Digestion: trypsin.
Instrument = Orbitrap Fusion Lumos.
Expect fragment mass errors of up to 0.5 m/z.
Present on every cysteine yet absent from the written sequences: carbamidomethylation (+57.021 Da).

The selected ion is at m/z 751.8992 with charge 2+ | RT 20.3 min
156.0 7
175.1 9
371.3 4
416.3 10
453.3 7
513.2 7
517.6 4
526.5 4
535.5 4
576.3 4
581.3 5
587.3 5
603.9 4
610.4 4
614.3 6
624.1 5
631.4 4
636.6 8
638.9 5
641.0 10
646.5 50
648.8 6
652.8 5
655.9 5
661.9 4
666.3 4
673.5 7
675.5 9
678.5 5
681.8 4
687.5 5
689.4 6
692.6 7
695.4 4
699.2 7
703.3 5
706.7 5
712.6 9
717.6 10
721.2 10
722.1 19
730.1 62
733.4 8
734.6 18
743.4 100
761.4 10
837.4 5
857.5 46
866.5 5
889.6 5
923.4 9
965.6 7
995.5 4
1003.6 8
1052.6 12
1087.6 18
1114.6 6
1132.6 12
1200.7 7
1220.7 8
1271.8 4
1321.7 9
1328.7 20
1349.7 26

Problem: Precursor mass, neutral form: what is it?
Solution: With 1.00728 as the proton mass, (m/z − 1.00728) × 2 = 1501.784 Da.

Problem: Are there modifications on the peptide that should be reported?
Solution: Negative.

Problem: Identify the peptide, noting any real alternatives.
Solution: TLRENKDTEIQR (prob. 99%)

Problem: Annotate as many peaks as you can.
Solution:
mz,ion
175.1,y1
416.3,y3
646.5,y5
761.4,y6
889.6,y7
1003.6,y8
1132.6,y9
371.3,b3
614.3,b5
857.5,b7
1087.6,b9
1200.7,b10
1328.7,b11
1114.6,y9-H2O